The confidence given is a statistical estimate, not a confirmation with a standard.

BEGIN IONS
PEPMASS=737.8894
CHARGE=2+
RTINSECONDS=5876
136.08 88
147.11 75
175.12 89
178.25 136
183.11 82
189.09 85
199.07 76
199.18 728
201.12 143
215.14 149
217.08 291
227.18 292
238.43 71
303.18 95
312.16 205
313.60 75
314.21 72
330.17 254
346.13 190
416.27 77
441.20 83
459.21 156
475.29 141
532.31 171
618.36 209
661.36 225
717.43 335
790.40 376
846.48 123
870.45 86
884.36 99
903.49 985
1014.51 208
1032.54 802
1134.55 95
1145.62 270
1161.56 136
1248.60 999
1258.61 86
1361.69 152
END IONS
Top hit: ISELEGEVTTLQR [0.99]
Chemical formula: C62H107N17O24; Intensity explained: 53%; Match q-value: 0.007; Neutral mass: 1473.764 Da; Stretches of unproven order: none
Fragment matches: 175.12 y1, 183.11 b2-H2O, 189.09 int. SE-CO, 199.07 int. SE-H2O, 201.12 b2, 215.14 int. TL, 217.08 int. SE, 303.18 y2, 312.16 b3-H2O, 330.17 b3, 416.27 y3, 459.21 int. SELE, 618.36 y5, 717.43 y6, 846.48 y7, 903.49 y8, 1014.51 y9-H2O, 1032.54 y9, 1145.62 y10, 1361.69 y12

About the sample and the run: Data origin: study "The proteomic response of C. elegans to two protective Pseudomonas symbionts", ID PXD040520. The sample was obtained from Caenorhabditis elegans. Recorded for this sample: material: whole body; genotype: wild type; treatment: Pseudomonas lurida MYb11; time: 12 h post L4 (young adult); medium: peptone-free medium plates. enzyme=trypsin. Recorded with HCD fragmentation (instrument: Orbitrap Fusion Lumos).